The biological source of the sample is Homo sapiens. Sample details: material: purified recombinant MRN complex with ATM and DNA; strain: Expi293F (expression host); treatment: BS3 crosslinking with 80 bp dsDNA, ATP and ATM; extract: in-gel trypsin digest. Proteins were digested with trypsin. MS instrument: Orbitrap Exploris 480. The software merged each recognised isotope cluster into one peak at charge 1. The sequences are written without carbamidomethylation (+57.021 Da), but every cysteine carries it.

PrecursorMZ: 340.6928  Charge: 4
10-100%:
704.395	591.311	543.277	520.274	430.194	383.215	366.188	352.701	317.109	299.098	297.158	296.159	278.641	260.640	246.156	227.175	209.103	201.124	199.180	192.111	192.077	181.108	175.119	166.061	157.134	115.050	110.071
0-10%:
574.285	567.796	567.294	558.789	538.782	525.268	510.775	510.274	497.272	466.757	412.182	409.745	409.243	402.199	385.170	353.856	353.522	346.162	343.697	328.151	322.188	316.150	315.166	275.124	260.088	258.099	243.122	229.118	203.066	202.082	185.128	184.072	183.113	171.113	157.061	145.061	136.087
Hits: {"IIGGSDLIAHHAR": "99%"}
Elemental formula: C59H98N20O17
Precursor error: +0.2 ppm
Explained intensity: 86%
Bond coverage: 11 of 12
Protein: Nibrin (NBN, O60934)
Residues: 702-714
Protein's organism: Homo sapiens
Measured neutral mass: 1358.742 Da
Cleavage: one end was not made by the enzyme
Stretches of unproven order: none
Peaks accounted for: 110.07 is immonium H | 115.05 is internal GG | 145.06 is internal GS | 157.13 is internal IA-CO | 171.11 is internal IG | 175.12 is y1 | 181.11 is internal AH-CO | 184.07 is internal GGS-H2O | 185.13 is internal IA | 192.11 is y3++ | 199.18 is a2 | 201.12 is internal DL-CO | 202.08 is internal GGS | 203.07 is internal SD | 209.10 is internal AH | 227.18 is b2 | 229.12 is internal DL | 246.16 is y2 | 260.09 is internal GSD | 260.64 is y4++ | 275.12 is internal HH | 296.16 is y5++ | 315.17 is internal IGGS | 316.15 is internal SDL | 317.11 is internal GGSD | 322.19 is internal IAH | 346.16 is internal AHH | 352.70 is y6++ | 366.19 is y3-NH3 | 383.22 is y3 | 409.24 is y7++ | 466.76 is y8++ | 510.27 is y9++ | 510.78 is y9++ M+1 | 520.27 is y4 | 525.27 is b6-H2O | 538.78 is y10++ | 543.28 is b6 | 567.29 is y11++ | 567.80 is y11++ M+1 | 574.29 is y5-NH3 | 591.31 is y5 | 704.40 is y6